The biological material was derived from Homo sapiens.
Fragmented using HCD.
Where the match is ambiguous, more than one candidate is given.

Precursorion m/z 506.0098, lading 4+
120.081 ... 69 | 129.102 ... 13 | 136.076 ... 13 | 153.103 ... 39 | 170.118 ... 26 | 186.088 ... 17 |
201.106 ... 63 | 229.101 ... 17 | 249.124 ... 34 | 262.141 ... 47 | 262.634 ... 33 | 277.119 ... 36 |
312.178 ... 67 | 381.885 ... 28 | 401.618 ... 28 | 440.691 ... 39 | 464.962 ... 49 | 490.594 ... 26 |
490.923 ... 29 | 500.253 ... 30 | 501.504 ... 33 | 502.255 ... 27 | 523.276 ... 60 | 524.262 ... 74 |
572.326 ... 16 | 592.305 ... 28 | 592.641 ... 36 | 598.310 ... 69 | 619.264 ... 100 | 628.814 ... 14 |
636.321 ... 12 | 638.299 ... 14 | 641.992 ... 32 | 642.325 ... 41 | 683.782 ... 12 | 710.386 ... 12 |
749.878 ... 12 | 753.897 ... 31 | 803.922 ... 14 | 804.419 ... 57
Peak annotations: 120.08 imm(F) | 186.09 int GQ | 201.11 a2 | 229.10 b2 | 249.12 int FE-CO | 262.14 y4++ | 277.12 int FE | 312.18 y2 | 381.89 y9+++ | 500.25 b13+++ | 501.50 p-H2O++++ | 523.28 y4 | 572.33 y9++ | 598.31 y15+++ | 628.81 b11++ | 641.99 y16+++ | 642.33 y16+++ iso1 | 710.39 y11++ | 749.88 b13++ | 753.90 y12++ | 804.42 y13++
Suggested sequence: PMGQTSFEHLKQ[Deamidated]LPNHR 50% / PMGQTSFEHLKQLPN[Deamidated]HR 45%
The peaks do not settle the modification site.